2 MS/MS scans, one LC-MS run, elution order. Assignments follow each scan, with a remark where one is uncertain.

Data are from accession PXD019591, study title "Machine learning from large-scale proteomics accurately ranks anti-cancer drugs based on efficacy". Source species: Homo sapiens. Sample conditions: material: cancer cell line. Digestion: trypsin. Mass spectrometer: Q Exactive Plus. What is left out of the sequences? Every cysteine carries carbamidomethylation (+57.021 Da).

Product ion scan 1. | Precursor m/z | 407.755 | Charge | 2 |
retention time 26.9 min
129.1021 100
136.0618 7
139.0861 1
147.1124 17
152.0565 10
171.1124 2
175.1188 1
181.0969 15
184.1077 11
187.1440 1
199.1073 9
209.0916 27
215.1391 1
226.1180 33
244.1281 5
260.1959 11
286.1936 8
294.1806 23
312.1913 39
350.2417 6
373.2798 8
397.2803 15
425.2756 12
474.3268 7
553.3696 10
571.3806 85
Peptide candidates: no reliable match
Observed mass: 813.495 Da

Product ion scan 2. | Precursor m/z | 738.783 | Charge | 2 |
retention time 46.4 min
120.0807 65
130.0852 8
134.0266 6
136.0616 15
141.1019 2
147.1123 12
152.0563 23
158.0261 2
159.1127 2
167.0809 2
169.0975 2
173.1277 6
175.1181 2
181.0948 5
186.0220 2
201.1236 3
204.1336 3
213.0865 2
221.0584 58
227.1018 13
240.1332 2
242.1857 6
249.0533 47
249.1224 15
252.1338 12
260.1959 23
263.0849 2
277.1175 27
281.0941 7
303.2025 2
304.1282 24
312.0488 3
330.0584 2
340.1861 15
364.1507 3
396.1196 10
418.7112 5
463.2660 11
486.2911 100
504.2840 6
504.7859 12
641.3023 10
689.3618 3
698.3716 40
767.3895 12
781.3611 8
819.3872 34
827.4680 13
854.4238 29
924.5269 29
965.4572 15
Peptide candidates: no peptide assigned
Observed mass: 1475.551 Da